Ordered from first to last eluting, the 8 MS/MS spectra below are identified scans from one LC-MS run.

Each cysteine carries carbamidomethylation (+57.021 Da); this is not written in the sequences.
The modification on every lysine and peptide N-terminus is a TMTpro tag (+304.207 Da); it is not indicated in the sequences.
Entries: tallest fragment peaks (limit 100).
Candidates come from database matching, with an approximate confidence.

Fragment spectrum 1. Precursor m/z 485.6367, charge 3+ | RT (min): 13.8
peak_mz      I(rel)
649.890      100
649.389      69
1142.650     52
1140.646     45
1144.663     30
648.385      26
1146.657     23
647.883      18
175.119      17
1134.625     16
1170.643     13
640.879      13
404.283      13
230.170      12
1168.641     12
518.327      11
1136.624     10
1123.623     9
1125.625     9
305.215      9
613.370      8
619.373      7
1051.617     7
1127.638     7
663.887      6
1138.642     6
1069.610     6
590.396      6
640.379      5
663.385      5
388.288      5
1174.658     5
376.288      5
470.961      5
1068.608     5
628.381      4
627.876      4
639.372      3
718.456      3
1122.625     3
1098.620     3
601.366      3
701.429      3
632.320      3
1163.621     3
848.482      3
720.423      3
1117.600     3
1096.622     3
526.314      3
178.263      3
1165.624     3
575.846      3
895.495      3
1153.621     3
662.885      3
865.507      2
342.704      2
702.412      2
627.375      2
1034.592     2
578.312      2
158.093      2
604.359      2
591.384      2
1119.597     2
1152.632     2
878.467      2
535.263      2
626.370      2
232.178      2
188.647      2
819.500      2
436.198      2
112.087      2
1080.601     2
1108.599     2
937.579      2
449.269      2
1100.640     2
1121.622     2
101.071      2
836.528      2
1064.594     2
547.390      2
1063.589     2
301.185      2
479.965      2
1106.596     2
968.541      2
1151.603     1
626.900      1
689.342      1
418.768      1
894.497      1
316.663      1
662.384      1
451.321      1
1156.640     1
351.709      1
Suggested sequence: VNTTQKR (confidence 90%)
Modified residues: only the fixed ones | Precursor mass error: +1.4 ppm | Intensity explained: 15% | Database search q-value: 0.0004 | Order not shown by the fragments: none
Ions assigned:
- 175.119: y1
- 836.528: y4
- 418.768: y4 2+
- 937.579: y5
- 1051.617: y6
- 526.314: y6 2+
- 404.283: b1
- 518.327: b2
- 619.373: b3
- 720.423: b4
- 848.482: b5
- 158.093: y1-NH3
- 590.396: y2-NH3
- 718.456: y3-NH3
- 819.500: y4-NH3
- 1034.592: y6-NH3
- 601.366: b3-H2O
- 702.412: b4-H2O
- 376.288: a1
- 591.384: a3
- 479.965: parent-NH3 3+
- 101.071: immonium Q
- 112.087: immonium R-NH3
- 305.215: intact tag

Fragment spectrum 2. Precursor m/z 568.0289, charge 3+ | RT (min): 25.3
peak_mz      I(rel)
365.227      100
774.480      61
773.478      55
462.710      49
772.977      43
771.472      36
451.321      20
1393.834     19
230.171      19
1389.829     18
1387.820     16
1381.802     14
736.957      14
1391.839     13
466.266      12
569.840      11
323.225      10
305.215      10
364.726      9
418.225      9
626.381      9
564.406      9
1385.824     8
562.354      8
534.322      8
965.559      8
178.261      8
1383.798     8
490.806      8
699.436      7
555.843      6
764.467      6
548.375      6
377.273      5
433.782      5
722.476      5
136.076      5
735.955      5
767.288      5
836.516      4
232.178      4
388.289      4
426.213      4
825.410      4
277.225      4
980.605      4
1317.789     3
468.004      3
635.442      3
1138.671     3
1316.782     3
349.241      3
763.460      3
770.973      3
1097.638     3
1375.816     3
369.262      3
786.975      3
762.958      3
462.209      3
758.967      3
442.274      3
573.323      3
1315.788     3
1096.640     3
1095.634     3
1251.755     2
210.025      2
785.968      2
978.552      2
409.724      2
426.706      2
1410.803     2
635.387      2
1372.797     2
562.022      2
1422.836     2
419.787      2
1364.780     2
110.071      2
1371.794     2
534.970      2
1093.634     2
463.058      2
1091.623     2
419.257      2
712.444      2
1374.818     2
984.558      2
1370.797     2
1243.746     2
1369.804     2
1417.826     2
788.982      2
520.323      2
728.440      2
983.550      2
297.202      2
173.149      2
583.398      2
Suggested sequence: KENSALK (confidence 90%)
Modified residues: only the fixed ones | Precursor mass error: +2.5 ppm | Intensity explained: 15% | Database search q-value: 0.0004 | Order not shown by the fragments: none
Ions assigned:
- 451.321: y1
- 564.406: y2
- 635.442: y3
- 722.476: y4
- 836.516: y5
- 965.559: y6
- 369.262: b1 2+
- 433.782: b2 2+
- 980.605: b3
- 490.806: b3 2+
- 534.322: b4 2+
- 1138.671: b5
- 569.840: b5 2+
- 1251.755: b6
- 626.381: b6 2+
- 562.022: parent-H2O 3+
- 562.354: parent-NH3 3+
- 305.215: intact tag

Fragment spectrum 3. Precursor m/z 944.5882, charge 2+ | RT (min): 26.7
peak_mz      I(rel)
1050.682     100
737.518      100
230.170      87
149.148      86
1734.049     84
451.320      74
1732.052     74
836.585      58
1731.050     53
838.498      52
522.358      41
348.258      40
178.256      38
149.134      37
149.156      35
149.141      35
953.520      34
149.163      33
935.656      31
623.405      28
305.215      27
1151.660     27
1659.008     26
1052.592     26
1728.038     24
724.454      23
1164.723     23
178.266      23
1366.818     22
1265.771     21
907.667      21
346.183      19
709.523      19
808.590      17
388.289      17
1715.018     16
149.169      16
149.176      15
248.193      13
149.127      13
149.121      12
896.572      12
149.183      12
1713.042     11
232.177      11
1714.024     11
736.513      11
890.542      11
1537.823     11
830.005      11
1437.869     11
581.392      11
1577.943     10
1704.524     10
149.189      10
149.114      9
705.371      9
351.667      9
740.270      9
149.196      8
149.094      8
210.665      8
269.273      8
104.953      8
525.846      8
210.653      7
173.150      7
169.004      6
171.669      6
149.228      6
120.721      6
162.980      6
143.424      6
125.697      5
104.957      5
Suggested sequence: KVVDNTTAK (confidence 99%)
Modified residues: only the fixed ones | Precursor mass error: +0.4 ppm | Intensity explained: 41% | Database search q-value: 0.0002 | Order not shown by the fragments: none
Ions assigned:
- 451.320: y1
- 522.358: y2
- 623.405: y3
- 724.454: y4
- 838.498: y5
- 953.520: y6
- 1052.592: y7
- 1151.660: y8
- 737.518: b1
- 836.585: b2
- 935.656: b3
- 1050.682: b4
- 525.846: b4 2+
- 1164.723: b5
- 1265.771: b6
- 1366.818: b7
- 1437.869: b8
- 709.523: a1
- 808.590: a2
- 907.667: a3
- 305.215: intact tag

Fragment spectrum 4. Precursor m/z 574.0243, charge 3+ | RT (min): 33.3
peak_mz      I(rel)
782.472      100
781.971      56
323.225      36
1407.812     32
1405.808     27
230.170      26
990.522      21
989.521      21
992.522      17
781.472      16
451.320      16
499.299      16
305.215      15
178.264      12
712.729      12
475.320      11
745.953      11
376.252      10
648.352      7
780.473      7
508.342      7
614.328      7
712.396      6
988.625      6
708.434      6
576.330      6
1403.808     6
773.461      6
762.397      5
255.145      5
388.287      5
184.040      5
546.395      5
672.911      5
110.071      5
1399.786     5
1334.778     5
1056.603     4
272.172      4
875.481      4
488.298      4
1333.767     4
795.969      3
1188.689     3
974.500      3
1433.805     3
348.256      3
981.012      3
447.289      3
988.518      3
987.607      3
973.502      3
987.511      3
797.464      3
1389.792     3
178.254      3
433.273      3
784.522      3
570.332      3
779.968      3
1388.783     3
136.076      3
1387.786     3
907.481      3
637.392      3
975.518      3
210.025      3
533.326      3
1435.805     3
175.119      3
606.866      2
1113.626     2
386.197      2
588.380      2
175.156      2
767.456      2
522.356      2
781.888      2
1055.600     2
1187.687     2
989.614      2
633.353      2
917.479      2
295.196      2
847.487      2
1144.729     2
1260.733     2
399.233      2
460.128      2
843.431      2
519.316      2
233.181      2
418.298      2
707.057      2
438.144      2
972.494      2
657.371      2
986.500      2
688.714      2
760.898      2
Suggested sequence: AAEGFKGK (confidence 90%)
Modified residues: only the fixed ones | Precursor mass error: +0.6 ppm | Intensity explained: 10% | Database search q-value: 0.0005 | Order not shown by the fragments: F5-K6
Ions assigned:
- 451.320: y1
- 508.342: y2
- 1144.729: y5
- 637.392: y6 2+
- 672.911: y7 2+
- 376.252: b1
- 447.289: b2
- 576.330: b3
- 633.353: b4
- 606.866: b6 2+
- 348.256: a1
- 305.215: intact tag

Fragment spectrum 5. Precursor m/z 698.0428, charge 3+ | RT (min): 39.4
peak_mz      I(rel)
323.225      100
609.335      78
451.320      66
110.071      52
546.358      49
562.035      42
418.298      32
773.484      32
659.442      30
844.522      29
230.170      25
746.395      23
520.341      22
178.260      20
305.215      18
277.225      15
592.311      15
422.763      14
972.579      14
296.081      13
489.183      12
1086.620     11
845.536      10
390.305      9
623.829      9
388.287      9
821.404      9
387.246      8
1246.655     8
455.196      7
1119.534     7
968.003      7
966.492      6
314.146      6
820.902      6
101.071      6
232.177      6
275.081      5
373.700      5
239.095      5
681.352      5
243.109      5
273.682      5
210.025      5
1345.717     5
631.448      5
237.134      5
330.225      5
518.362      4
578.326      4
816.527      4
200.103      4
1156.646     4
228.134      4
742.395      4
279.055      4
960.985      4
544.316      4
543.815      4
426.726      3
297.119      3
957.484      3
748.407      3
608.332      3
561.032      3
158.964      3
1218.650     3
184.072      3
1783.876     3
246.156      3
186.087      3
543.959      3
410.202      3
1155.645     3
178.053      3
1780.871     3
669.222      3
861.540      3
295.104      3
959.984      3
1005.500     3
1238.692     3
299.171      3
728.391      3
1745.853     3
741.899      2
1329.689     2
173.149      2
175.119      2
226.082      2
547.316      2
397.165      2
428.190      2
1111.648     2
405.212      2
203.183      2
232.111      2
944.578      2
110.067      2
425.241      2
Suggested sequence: LQIQGENPGAQSVQYR (confidence 90%)
Modified residues: only the fixed ones | Precursor mass error: +1.5 ppm | Intensity explained: 18% | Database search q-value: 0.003 | Order not shown by the fragments: Q4-G5, E6-N7, P8-Y15
Ions assigned:
- 175.119: y1
- 1005.500: y9
- 418.298: b1
- 546.358: b2
- 659.442: b3
- 844.522: b5
- 390.305: a1
- 518.362: a2
- 631.448: a3
- 816.527: a5
- 101.071: immonium Q
- 305.215: intact tag

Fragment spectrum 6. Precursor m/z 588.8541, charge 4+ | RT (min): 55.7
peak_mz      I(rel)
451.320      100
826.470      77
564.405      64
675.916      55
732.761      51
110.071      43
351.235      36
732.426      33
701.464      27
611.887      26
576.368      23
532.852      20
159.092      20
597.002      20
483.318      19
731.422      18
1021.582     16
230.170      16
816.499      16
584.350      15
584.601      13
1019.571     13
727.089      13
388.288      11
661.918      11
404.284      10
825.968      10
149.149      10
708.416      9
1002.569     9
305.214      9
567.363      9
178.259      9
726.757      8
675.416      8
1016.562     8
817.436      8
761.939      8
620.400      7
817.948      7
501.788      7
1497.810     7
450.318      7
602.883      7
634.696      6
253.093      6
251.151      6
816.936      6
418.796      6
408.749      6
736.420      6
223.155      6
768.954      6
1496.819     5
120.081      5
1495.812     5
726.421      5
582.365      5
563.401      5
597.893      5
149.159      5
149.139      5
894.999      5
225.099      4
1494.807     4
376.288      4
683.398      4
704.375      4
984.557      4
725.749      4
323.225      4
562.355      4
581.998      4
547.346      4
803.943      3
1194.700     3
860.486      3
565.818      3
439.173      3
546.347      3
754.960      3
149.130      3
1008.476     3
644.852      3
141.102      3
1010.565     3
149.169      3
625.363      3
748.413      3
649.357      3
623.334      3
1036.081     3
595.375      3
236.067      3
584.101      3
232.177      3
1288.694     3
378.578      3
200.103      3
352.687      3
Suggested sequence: VKEVSAQWDHLK (confidence 99%)
Modified residues: only the fixed ones | Precursor mass error: +3.8 ppm | Intensity explained: 60% | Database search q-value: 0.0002 | Order not shown by the fragments: none
Ions assigned:
- 451.320: y1
- 564.405: y2
- 701.464: y3
- 351.235: y3 2+
- 408.749: y4 2+
- 1002.569: y5
- 501.788: y5 2+
- 565.818: y6 2+
- 1288.694: y8
- 644.852: y8 2+
- 404.284: b1
- 418.796: b2 2+
- 483.318: b3 2+
- 532.852: b4 2+
- 576.368: b5 2+
- 611.887: b6 2+
- 675.916: b7 2+
- 768.954: b8 2+
- 826.470: b9 2+
- 894.999: b10 2+
- 597.002: b10 3+
- 634.696: b11 3+
- 984.557: y5-H2O
- 567.363: b5-H2O 2+
- 602.883: b6-H2O 2+
- 376.288: a1
- 584.350: parent-H2O 4+
- 584.601: parent-NH3 4+
- 200.103: AQ internal
- 223.155: HL-CO internal
- 225.099: DH-CO internal
- 251.151: HL internal
- 253.093: DH internal
- 439.173: WDH internal
- 562.355: KE internal
- 110.071: immonium H
- 159.092: immonium W
- 305.214: intact tag

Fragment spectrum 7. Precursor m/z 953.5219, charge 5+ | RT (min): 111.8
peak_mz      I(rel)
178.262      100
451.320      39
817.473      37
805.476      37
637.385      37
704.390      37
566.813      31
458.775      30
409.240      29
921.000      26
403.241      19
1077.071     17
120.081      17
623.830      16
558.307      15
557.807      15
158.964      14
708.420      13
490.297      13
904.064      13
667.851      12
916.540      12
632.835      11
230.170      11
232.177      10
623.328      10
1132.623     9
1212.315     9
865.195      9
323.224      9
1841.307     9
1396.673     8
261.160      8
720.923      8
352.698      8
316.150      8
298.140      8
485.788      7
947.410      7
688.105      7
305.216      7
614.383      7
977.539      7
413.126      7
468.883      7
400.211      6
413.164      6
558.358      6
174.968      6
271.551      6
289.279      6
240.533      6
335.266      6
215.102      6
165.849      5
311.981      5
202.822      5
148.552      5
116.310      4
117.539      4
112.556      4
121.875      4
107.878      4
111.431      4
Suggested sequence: GQVDLVDTMAFLVIPNSTRDDSGKYSLTLVNPAGEK (confidence 90%)
Modified residues: only the fixed ones | Precursor mass error: +1.2 ppm | Intensity explained: 34% | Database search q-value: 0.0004 | Order not shown by the fragments: G1-Q2, V3-D4, D7-T8, M9-N31, G34-E35
Ions assigned:
- 451.320: y1
- 637.385: y3
- 708.420: y4
- 805.476: y5
- 403.241: y5 2+
- 490.297: b2
- 704.390: b4
- 817.473: b5
- 916.540: b6
- 1132.623: b8
- 298.140: VDT-H2O internal
- 316.150: VDT internal
- 120.081: immonium F
- 305.216: intact tag

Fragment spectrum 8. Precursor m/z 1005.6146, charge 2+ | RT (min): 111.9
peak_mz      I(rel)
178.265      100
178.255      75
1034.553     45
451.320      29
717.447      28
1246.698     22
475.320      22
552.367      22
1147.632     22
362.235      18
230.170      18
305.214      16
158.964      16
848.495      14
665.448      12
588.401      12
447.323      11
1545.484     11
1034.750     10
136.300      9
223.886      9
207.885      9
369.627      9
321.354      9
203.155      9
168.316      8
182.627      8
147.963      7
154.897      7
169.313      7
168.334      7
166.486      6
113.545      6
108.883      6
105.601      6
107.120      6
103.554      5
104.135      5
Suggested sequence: GIIEMADLVVITK (confidence 99%)
Modified residues: only the fixed ones | Precursor mass error: +2.7 ppm | Intensity explained: 43% | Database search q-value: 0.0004 | Order not shown by the fragments: A6-D7
Ions assigned:
- 451.320: y1
- 552.367: y2
- 665.448: y3
- 362.235: b1
- 475.320: b2
- 588.401: b3
- 717.447: b4
- 848.495: b5
- 1034.553: b7
- 1147.632: b8
- 1246.698: b9
- 447.323: a2
- 305.214: intact tag

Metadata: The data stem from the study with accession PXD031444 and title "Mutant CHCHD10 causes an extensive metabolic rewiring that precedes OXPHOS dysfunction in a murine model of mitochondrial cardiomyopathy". In terms of species, the sample is from Mus musculus. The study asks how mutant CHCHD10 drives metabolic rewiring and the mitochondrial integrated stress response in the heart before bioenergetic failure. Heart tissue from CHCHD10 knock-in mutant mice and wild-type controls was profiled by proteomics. Digestion: trypsin. The instrument was Orbitrap Fusion Lumos, and the fragmentation method was HCD.